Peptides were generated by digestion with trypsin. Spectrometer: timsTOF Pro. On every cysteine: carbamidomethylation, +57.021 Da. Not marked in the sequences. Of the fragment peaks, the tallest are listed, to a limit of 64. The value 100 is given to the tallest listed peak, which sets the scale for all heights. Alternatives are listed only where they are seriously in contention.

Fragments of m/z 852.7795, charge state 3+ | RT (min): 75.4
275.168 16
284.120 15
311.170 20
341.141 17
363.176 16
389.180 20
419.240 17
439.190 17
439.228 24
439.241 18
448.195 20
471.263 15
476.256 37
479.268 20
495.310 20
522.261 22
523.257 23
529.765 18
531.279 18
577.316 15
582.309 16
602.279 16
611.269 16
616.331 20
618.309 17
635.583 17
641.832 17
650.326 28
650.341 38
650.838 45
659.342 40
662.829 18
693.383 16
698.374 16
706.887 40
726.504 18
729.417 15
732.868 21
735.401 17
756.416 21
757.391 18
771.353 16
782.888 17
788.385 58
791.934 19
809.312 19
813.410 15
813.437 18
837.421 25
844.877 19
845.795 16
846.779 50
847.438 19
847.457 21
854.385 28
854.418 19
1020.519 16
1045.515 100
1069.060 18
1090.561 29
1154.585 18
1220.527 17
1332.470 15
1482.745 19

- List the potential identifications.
  QQQLLFHYLQLVASVEQQQQK - 99%

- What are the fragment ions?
  275.17 → y2
531.28 → y4
659.34 → y5
788.39 → y6
1045.52 → y9
523.26 → y9^2
693.38 → y12^2
529.77 → b8^2
650.34 → b10^2
706.89 → b11^2
756.42 → b12^2
791.93 → b13^2
771.35 → y6-NH3
439.24 → b7-H2O^2
1154.59 → b9-NH3
577.32 → b9-H2O^2
641.83 → b10-NH3^2
698.37 → b11-NH3^2
1069.06 → b18-NH3^2
846.78 → parent-H2O^3
448.20 → internal FHY
650.84 → b10^2 13C